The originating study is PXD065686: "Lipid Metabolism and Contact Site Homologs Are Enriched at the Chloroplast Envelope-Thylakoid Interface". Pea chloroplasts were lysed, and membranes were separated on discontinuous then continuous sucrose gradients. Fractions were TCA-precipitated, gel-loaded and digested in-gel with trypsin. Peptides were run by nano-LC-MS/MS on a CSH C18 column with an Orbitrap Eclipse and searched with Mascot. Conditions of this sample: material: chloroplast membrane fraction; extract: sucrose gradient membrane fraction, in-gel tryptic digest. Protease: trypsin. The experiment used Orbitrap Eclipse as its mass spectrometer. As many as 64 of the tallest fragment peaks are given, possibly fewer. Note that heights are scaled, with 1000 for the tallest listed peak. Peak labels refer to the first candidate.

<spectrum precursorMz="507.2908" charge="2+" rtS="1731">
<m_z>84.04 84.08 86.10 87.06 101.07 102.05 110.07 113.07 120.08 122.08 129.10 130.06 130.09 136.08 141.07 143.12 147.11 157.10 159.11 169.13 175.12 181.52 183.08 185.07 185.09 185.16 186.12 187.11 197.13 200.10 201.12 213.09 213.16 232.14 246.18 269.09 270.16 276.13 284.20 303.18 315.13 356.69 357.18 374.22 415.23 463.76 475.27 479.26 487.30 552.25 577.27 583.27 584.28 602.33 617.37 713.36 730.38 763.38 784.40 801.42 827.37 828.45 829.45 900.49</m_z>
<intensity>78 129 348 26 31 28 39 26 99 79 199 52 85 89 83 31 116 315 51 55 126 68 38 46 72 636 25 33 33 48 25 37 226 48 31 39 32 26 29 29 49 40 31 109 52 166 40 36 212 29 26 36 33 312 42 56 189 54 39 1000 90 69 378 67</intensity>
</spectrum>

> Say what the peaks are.
y1 +R	175.12
y2 +Q	303.18
y3 +A	374.22
y4 +I	487.30
y5 +D	602.33
y6 +Q	730.38
y7 +A	801.42
y8 +V	900.49
b2 +LV	213.16
b3 +A	284.20
y6-NH3	713.36
y6-H2O^2+	356.69
y7-NH3	784.40
a2	185.16
AQ internal	200.10
AQD internal	315.13
Imm-Q-NH3	84.04
Imm-L/I	86.10
Imm-Q	101.07

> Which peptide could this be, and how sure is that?
LVAQDIAQR
Reliability: 0.99

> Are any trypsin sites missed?
Zero.

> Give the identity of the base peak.
m/z 801.42 is identified as y7, representing the last 7 residues (AQDIAQR), charge 1+.

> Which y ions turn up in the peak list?
y1, y2, y3, y4, y5, y6, y7 and y8.

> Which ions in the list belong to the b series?
b2 and b3.